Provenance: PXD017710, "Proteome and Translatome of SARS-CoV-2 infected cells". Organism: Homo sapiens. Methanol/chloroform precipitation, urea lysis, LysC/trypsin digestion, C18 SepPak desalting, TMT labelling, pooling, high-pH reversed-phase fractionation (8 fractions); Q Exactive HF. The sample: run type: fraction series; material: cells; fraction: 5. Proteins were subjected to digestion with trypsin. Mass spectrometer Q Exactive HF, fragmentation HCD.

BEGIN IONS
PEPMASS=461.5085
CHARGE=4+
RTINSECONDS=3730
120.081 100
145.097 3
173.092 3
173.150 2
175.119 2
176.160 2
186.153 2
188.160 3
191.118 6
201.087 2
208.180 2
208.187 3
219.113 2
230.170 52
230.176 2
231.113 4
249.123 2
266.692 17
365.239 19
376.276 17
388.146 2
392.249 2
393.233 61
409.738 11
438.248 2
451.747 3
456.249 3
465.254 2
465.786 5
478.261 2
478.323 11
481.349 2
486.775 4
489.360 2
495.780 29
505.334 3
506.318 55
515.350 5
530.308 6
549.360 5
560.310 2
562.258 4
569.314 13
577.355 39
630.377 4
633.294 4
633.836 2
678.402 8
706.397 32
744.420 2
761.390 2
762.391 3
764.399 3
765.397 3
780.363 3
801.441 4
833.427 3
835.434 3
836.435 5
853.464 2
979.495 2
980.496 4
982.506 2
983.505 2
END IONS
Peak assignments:
m/z 376.276: y1 +K(+229.16)
m/z 266.692: y2++ +R
m/z 409.738: y5++ +GND
m/z 495.780: y7++ +AT
m/z 569.314: y8++ +F
m/z 633.836: y9++ +E
m/z 393.233: b1 +(+229.16)-Y
m/z 506.318: b2 +L
m/z 577.355: b3 +A
m/z 706.397: b4 +E
m/z 853.464: b5 +F
m/z 515.350: y2-NH3
m/z 630.377: y3-NH3
m/z 744.420: y4-NH3
m/z 801.441: y5-NH3
m/z 451.747: y6-NH3++
m/z 486.775: y7-H2O++
m/z 560.310: y8-H2O++
m/z 365.239: a1
m/z 478.323: a2
m/z 549.360: a3
m/z 678.402: a4
m/z 145.097: internal AT-CO
m/z 173.092: internal AT
m/z 191.118: internal FA-CO
m/z 201.087: internal AE
m/z 219.113: internal FA
m/z 388.146: internal TGND
m/z 120.081: Imm-F
m/z 230.170: tag ion
Best candidate: (+229.16)-YLAEFATGNDRK(+229.16) - 99%
Formula: C77[13C]8H133N19[15N]2O24
Monoisotopic mass: 1842.0041 Da
Precursor mass error: +0.4 ppm
Bond coverage: 8 of 11
Protein match: 14-3-3 protein epsilon (YWHAE, P62258)
Order not shown by the fragments: A6-T7, G8-D10